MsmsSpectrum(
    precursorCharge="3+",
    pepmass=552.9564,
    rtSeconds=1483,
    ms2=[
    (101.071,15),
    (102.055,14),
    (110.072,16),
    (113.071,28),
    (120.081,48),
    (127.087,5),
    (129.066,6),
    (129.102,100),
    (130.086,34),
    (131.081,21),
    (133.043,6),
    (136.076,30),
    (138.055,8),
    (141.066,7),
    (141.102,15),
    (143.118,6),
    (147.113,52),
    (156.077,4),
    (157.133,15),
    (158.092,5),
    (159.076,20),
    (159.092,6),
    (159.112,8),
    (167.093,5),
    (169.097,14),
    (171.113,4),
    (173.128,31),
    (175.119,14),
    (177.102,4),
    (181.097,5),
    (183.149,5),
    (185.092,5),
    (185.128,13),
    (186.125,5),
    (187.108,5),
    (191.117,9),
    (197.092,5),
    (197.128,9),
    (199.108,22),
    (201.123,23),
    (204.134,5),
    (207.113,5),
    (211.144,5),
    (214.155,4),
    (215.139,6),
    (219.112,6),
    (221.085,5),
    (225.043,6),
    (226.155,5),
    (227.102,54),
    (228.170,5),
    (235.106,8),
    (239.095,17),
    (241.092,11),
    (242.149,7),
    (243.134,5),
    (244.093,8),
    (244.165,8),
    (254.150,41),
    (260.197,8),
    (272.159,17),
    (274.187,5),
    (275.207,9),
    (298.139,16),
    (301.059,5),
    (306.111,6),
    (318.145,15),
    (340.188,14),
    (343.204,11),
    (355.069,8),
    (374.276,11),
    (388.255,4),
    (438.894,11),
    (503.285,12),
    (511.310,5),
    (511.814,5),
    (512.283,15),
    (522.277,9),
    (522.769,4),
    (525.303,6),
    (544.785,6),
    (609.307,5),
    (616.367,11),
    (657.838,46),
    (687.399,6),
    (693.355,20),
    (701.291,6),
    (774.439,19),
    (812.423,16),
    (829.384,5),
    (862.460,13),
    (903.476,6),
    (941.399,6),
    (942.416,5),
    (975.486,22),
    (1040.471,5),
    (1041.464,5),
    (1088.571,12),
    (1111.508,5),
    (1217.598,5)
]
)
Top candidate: ASIAPEIYGHEDVKK (secure)
Formula: C74H117N19O24
Theoretical neutral mass: 1655.8519 Da
Intensity explained: 42%
From protein: DNA replication licensing factor MCM7 (MCM7, P33993)
Annotated peaks:
102.055: imm(E)
110.072: imm(H)
129.102: y1-H2O
130.086: y1-NH3
131.081: a2
136.076: imm(Y)
141.066: b2-H2O
147.113: y1
159.076: b2
244.165: a3
254.150: b3-H2O
272.159: b3
275.207: y2
298.139: APE internal
340.188: PEI internal
374.276: y3
544.785: y9++
609.307: y10++
657.838: y11++
693.355: y12++
812.423: y7
975.486: y8
1088.571: y9
1217.598: y10

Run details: The sample originates from Homo sapiens. Recorded for this sample: run type: fraction series; strain: MHCC97H; material: cells; health: hepatocellular carcinoma; method: Q Exactive, data-dependent LC-MS/MS. MS/MS fragmentation: HCD.